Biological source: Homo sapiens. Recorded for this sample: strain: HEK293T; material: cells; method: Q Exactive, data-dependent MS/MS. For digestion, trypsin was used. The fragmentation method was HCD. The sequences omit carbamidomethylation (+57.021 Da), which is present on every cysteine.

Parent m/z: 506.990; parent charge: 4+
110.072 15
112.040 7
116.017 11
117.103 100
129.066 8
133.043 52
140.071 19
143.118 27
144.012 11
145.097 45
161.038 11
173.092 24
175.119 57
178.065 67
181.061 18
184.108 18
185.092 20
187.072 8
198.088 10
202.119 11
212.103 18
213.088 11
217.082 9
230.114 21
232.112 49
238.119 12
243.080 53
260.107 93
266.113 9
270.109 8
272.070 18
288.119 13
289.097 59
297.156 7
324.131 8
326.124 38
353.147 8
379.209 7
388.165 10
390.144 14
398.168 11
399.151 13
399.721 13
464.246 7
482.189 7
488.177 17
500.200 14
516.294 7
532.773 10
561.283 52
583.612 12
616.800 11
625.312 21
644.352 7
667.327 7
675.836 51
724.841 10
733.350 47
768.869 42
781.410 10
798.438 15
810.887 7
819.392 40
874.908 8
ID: VCQTADTQGHEHQTTRR
ID confidence: 0.99
Not ruled out: -
Modified residues: only the fixed ones; Elemental formula: C79H129N31O30S; Calculated monoisotopic mass: 2023.9242 Da; Share of listed intensity explained: 61%; Protein match: Zinc finger protein Rlf (RLF, Q13129); Organism: Homo sapiens; Residues whose order the peaks leave open: V1-C2, H12-R16
Fragment assignments:
b2: 260.107
int CQ: 289.097
y1: 175.119
y9(2+): 561.283
imm. C(cam): 133.043
y11(2+): 675.836
a2: 232.112
y12(2+): 733.350
int TA-CO: 145.097
y13(2+): 768.869
y14(2+): 819.392
int TA: 173.092
int QT: 230.114
y10(2+): 625.312
int QT-H2O: 212.103
y6: 798.438
imm. H: 110.072
int CQT: 390.144
int TAD: 288.119
y6(2+): 399.721
int QT-CO: 202.119
y10-NH3(2+): 616.800
y8(2+): 532.773
y12-NH3(2+): 724.841
y6-NH3: 781.410
b3: 388.165
int DT: 217.082
y15-NH3(2+): 874.908
int AD: 187.072
int TAD-H2O: 270.109
int GHE: 324.131
y7(2+): 464.246
y5-NH3: 644.352
y11-NH3(2+): 667.327
y14-NH3(2+): 810.887
y4-NH3: 516.294